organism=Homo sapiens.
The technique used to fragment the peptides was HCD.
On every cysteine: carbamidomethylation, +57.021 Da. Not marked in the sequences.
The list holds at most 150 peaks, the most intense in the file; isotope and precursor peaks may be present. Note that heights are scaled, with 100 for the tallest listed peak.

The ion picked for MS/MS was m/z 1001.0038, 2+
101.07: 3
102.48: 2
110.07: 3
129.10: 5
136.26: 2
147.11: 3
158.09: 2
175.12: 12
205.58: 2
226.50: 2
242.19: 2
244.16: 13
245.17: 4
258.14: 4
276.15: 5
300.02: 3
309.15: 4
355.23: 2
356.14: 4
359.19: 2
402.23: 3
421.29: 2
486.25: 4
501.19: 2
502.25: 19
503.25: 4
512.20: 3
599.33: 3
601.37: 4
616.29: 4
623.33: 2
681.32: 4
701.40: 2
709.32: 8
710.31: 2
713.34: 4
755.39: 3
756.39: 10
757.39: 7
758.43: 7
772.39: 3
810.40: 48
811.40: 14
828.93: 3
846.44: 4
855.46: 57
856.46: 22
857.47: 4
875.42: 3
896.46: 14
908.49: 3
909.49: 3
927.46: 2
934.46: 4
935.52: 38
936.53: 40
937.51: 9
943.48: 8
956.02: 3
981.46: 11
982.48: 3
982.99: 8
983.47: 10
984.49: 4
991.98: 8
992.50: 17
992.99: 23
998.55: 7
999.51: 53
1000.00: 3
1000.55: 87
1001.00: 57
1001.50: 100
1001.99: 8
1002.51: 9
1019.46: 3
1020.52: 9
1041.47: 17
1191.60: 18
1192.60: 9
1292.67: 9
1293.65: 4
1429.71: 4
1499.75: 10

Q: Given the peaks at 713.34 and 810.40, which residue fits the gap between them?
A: The spacing of 97.06 matches proline (P), whose residue mass is 97.05.

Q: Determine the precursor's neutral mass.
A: 1999.993 Da. Working: subtract the proton mass 1.00728 from the m/z, then multiply by 2.

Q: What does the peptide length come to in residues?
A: It contains 19 residues.

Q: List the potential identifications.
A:
  DAGTLNHGSKPLPPNPEEK (99%)

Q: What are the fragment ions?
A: 110.07 = imm(H) | 129.10 = y1-H2O | 147.11 = y1 | 258.14 = y2-H2O | 276.15 = y2 | 309.15 = PPN internal | 502.25 = y4 | 503.25 = y4 13C | 616.29 = y5 | 681.32 = a7 | 709.32 = b7 | 713.34 = y6 | 772.39 = y14 2+ | 810.40 = y7 | 811.40 = y7 13C | 828.93 = y15 2+ | 934.46 = y18-H2O 2+ | 943.48 = y18 2+ | 981.46 = b10 | 991.98 = precursor-H2O 2+ | 992.50 = precursor-NH3 2+ | 1001.00 = precursor 2+ | 1001.50 = precursor 2+ 13C | 1020.52 = y9 | 1191.60 = b12 | 1192.60 = b12 13C | 1292.67 = y12 | 1429.71 = y13 | 1499.75 = b15

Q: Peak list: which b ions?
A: b7, b10, b12 and b15.

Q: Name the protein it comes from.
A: Serine/threonine-protein kinase PAK 1 (PAK1, Q13153), residues 30 to 48.

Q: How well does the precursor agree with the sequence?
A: Calc. m/z 1001.0054, error -1.6 ppm.

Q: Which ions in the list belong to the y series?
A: y1, y2, y4, y5, y6, y7, y9, y12, y13, y14, y15 and y18.